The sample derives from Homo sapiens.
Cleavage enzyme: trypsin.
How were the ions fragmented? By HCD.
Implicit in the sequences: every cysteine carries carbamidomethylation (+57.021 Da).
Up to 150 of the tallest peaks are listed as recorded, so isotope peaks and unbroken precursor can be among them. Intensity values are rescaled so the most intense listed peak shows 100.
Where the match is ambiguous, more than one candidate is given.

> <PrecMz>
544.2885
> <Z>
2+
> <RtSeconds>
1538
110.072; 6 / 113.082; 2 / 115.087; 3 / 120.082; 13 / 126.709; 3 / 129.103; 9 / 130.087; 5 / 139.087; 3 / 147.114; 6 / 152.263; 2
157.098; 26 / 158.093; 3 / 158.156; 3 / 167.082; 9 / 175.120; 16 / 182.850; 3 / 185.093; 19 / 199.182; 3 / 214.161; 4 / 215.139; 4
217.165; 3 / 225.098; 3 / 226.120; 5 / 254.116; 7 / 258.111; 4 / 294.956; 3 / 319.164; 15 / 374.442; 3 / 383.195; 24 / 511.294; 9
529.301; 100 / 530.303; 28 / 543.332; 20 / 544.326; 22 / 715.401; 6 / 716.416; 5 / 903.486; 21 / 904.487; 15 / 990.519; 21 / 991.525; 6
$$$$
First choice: PSSTSVPLGDK (0.99)
PTMs: none | Molecular formula: C46H78N12O18 | Error: +6.2 ppm | Bond coverage: 6 of 10 | Protein: Nuclear distribution protein nudE homolog 1 (NDE1, Q9NXR1) | Protein positions: 305-315 | Neutral mass: 1086.562 Da | Order not fixed by the main ion series: S3-T4, S5-V6, P7-L8, G9-D10
Fragment ions:
529.301 y5
530.303 y5+i
157.098 a2
383.195 int(PLGD)
990.519 y10
903.486 y9
185.093 b2
904.487 y9+i
319.164 y3
129.103 y1-18
511.294 y5-18
167.082 b2-18
254.116 b3-18
991.525 y10+i
147.114 y1
715.401 y7
130.087 y1-17